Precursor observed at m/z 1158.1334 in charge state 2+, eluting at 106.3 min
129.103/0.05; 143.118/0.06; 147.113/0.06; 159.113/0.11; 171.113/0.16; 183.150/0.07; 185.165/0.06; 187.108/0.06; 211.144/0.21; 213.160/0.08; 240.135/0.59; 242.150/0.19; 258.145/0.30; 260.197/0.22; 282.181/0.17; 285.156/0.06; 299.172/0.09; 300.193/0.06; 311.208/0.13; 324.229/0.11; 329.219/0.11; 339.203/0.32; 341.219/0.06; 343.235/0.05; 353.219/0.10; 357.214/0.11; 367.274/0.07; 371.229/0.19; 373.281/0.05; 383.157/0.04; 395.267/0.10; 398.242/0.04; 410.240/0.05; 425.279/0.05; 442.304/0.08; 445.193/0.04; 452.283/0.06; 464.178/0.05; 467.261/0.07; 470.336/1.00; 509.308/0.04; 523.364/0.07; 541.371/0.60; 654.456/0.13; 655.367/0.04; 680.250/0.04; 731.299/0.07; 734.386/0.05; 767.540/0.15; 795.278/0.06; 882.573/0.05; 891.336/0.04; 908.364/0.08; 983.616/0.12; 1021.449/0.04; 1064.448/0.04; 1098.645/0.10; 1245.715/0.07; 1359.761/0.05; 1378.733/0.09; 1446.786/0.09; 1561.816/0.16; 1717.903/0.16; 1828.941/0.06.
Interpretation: VASVLQGVDSNFDTDLIAPLIK
Certainty: toss-up
Not ruled out: VASVLQGVDSNFDTDLLAPLIK, toss-up
The I/L forms fit the peaks equally well.
Observed mass: 2314.252 Da
Peak annotations under the best match:
129.103 y1-H2O
143.118 a2
147.113 y1
159.113 int(SV-CO)
171.113 b2
183.150 int(PL-CO)
185.165 int(VL-CO)
187.108 int(SV)
211.144 int(PL)
213.160 int(VL)
240.135 b3-H2O
242.150 int(LQ)
258.145 b3
260.197 y2
282.181 int(IAP)
285.156 int(QGV)
299.172 int(LQG)
300.193 int(SVL)
324.229 int(PLI)
329.219 a4
339.203 b4-H2O
341.219 int(VLQ)
357.214 b4
371.229 int(ASVL)
373.281 y3
395.267 int(LIAP)
398.242 int(VLQG)
445.193 int(DTDL)
452.283 b5-H2O
464.178 int(DSNF)
470.336 y4
541.371 y5
654.456 y6
767.540 y7
882.573 y8
983.616 y9
1098.645 y10
1245.715 y11
1359.761 y12
1446.786 y13
1561.816 y14
1717.903 y16
1828.941 y17-NH3

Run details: The sample analysed here came from Moorella thermoacetica ATCC 39073. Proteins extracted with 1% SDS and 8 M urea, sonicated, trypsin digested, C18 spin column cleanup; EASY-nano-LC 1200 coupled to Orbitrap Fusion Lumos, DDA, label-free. Sample conditions: strain: ATCC 39073. Proteolysis: trypsin. Instrument: Orbitrap Fusion Lumos (fragmentation by HCD).